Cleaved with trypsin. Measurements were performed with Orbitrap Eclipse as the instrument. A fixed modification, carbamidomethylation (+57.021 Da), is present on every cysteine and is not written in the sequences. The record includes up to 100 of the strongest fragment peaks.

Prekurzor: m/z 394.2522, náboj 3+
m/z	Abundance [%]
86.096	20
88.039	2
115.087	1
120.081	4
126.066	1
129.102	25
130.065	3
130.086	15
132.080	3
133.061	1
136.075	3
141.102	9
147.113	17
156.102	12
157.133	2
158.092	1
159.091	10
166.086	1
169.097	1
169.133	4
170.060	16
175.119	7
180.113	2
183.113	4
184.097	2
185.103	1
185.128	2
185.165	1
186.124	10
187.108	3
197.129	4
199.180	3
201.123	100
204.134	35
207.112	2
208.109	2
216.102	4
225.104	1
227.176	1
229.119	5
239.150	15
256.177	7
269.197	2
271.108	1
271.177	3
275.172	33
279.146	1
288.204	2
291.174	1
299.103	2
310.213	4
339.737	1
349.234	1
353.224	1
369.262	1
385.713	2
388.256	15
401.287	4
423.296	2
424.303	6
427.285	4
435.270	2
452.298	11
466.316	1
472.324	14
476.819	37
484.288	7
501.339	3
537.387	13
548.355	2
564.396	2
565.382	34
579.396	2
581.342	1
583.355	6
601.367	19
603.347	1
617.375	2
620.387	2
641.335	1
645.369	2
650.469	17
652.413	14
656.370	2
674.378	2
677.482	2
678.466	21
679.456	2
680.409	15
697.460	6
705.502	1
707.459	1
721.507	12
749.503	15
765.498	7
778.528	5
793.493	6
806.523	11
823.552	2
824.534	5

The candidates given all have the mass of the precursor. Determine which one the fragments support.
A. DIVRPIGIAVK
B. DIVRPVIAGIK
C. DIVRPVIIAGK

C, peptide DIVRPVIIAGK. Matched b and y fragment ions: 9 for A, 13 for B and 15 for C.

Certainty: confident
Annotated peaks: 147.11 (y1), 204.13 (y2), 275.17 (y3), 388.26 (y4), 501.34 (y5), 697.46 (y7), 349.23 (y7^2), 427.29 (y8^2), 476.82 (y9^2), 229.12 (b2), 484.29 (b4), 581.34 (b5), 291.17 (b5^2), 680.41 (b6), 793.49 (b7), 129.10 (y1-H2O), 130.09 (y1-NH3), 186.12 (y2-H2O), 187.11 (y2-NH3), 88.04 (a1), 201.12 (a2), 652.41 (a6), 765.50 (a7), 157.13 (IA-CO internal), 169.13 (PV-CO internal), 185.13 (IA internal), 197.13 (PV internal), 199.18 (II-CO internal), 227.18 (II internal), 256.18 (VR internal), 310.21 (PVI internal), 369.26 (IVR internal), 423.30 (PVII internal), 452.30 (VRPV internal), 466.32 (IVRP internal), 86.10 (L/I immonium)